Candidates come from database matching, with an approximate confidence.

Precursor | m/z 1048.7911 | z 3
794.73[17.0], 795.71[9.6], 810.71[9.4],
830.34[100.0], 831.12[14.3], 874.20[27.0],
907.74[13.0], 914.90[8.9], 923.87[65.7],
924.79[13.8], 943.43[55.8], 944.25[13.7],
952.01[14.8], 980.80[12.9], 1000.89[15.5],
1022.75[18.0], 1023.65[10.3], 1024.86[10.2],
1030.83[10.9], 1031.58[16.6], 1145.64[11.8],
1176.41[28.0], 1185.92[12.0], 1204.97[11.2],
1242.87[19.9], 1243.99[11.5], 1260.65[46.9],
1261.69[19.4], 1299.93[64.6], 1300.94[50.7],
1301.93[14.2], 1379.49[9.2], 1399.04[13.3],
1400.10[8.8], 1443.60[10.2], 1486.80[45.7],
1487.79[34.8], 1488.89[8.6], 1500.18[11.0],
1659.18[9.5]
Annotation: 830.34: y16²⁺, 1299.93: y13, 943.43: y18²⁺, 1300.94: y13 isotope, 1260.65: b11, 1486.80: b13, 1487.79: b13 isotope, 1176.41: b21²⁺, 874.20: b15²⁺, 1242.87: y12, 1261.69: b11 isotope, 1022.75: y10, 794.73: y8, 1000.89: y19²⁺, 952.01: b17²⁺, 1399.04: y14 or b26-H2O²⁺, 907.74: y9, 980.80: b18²⁺, 1185.92: y11, 1145.64: b10, 1243.99: y12 isotope, 1204.97: b22²⁺, 1023.65: y10 isotope, 795.71: y8 isotope, 1659.18: y16, 1379.49: b25²⁺
Ranking:
* GEDAEDHDEFDPEPYVGGYDIGSVYGAIK | probable
Modified residues: none
Formula: C139H194N32O52
Calculated monoisotopic mass: 3143.3520 Da
Bonds covered: 12 of 28
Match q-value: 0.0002
Order not shown by the fragments: G1-F10, P12-E13, P14-Y15, S23-Y25, G26-K29

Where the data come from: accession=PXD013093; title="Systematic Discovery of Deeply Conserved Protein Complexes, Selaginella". Source organism: Selaginella moellendorffii. Conditions of this sample: run type: fraction series; material: green tissue; extract: native protein extract, size exclusion chromatography; fraction: SEC fraction 12. Protein cleavage by trypsin. Which instrument? Orbitrap Fusion Lumos. Low-resolution MS/MS; allow 0.5 m/z on fragment masses.